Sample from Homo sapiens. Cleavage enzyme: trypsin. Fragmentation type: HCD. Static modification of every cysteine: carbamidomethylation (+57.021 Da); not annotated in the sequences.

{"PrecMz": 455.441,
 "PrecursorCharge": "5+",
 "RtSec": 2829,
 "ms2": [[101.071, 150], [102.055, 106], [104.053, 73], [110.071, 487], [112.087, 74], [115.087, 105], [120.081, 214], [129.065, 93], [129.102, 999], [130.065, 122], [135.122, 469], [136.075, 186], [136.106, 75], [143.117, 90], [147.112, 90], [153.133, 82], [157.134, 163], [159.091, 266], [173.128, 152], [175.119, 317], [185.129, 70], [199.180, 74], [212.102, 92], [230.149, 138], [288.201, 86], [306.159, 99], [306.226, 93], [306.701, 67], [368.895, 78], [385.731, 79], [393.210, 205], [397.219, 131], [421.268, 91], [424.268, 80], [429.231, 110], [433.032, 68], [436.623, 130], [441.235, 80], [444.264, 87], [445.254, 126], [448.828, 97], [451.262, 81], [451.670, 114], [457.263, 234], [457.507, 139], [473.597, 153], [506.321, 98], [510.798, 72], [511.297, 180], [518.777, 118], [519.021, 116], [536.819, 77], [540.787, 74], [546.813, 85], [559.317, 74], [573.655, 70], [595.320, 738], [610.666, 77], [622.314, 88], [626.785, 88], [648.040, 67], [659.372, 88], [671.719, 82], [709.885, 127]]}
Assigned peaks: 175.119: y1; 306.159: y2; 595.320: y9^2+; 397.219: y9^3+; 659.372: y10^2+; 709.885: y11^2+; 473.597: y11^3+; 511.297: y12^3+; 212.102: b2; 559.317: internal HKHR; 101.071: Q immonium; 102.055: E immonium; 104.053: M immonium; 110.071: H immonium; 112.087: R-NH3 immonium; 159.091: W immonium
Proposed sequence: NPDTQWITKPVHKHREMR, 0.90
Calculated mass: 2272.1647 Da
Explained intensity: 33%
Bond coverage: 7 of 17
Organism: Homo sapiens
Neutral mass: 2272.169 Da